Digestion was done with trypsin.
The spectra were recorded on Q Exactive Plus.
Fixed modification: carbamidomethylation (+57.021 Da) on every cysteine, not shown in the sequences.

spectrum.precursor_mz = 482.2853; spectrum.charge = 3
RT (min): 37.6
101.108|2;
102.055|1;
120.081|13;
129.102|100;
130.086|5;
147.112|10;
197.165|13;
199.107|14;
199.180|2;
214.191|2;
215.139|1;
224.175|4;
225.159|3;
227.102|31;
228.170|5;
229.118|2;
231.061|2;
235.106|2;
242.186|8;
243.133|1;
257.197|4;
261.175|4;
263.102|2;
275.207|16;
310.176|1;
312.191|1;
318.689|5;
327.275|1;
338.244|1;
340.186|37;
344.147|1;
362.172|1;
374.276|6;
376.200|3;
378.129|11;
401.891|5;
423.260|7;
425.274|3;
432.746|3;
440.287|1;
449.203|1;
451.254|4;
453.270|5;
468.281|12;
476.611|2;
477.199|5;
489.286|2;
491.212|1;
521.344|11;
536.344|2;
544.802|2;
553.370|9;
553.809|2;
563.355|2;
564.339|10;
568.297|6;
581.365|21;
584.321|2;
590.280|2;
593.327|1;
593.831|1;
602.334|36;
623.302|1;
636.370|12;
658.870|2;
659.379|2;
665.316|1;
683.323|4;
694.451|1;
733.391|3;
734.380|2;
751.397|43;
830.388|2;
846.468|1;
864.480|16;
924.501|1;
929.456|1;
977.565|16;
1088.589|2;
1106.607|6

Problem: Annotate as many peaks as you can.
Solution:
129.102  y1-H2O
751.397  y6
340.186  int. IPE
602.334  y10^2
227.102  int. PE
581.365  b5
864.480  y7
977.565  y8
275.207  y2
199.107  int. PE-CO
120.081  imm(F)
636.370  y5
468.281  b4
378.129  int. DDF
521.344  y4
564.339  b5-NH3
147.112  y1
553.370  a5
242.186  b2
374.276  y3
1106.607  y9
568.297  int. PELID
477.199  int. DDFV
453.270  int. IPEL
318.689  y5^2
228.170  int. VK
401.891  y10^3
130.086  y1-NH3
451.254  b4-NH3
683.323  int. PELIDD
257.197  y2-H2O
261.175  y4^2
224.175  b2-H2O
733.391  y6-H2O
432.746  y7^2
376.200  y6^2
225.159  b2-NH3
476.611  prec-NH3^3
101.108  a1
263.102  int. DF
214.191  a2
229.118  int. ID
235.106  int. DF-CO
563.355  b5-H2O
658.870  y11^2
231.061  int. DD
544.802  y9-H2O^2
489.286  y8^2
553.809  y9^2
1088.589  y9-H2O
593.831  y10-H2O^2 isotope
215.139  int. EL-CO
491.212  int. IDDF
593.327  y10-H2O^2
924.501  b8
362.172  int. DFV
440.287  a4
102.055  imm(E)
344.147  int. IDD
694.451  b6
846.468  y7-H2O
310.176  y5-NH3^2
243.133  int. EL

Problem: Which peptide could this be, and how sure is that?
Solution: KIPELIDDFVKK 99%